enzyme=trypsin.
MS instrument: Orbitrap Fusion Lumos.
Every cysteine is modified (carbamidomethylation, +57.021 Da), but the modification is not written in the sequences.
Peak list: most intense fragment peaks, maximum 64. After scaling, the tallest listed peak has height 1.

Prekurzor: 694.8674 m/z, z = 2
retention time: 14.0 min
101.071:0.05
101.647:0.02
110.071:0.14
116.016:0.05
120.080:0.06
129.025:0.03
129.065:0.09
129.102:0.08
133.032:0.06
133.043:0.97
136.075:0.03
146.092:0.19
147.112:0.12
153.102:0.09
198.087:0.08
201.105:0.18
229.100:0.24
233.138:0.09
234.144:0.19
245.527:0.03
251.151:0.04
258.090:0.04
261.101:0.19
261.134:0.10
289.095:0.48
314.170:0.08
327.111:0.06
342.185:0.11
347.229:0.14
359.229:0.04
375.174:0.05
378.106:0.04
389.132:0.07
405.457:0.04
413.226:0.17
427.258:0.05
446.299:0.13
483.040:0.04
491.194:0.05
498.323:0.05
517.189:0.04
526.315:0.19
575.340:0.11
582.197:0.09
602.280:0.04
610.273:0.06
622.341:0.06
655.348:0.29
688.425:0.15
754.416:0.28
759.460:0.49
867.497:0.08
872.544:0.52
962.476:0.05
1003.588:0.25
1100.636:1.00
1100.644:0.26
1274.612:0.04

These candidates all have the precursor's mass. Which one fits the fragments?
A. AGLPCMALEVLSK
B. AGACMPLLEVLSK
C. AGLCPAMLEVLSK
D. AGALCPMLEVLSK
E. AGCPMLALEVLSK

Select E (AGCPMLALEVLSK). b and y ions with a match: 8 for A, 7 for B, 7 for C, 7 for D and 13 for E.

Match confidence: secure
Fragment matches: {"101.071": "a2", "129.065": "b2", "129.102": "y1-18", "133.043": "immonium C(cam)", "147.112": "y1", "201.105": "int(PM-28)", "229.100": "int(PM)", "234.144": "y2", "258.090": "int(CP)", "261.101": "a3", "289.095": "b3", "314.170": "int(ALE)", "342.185": "int(PML)", "347.229": "y3", "389.132": "int(CPM)", "446.299": "y4", "517.189": "b5", "575.340": "y5", "655.348": "int(PMLALE)", "688.425": "y6", "759.460": "y7", "872.544": "y8", "1003.588": "y9", "1100.636": "y10"}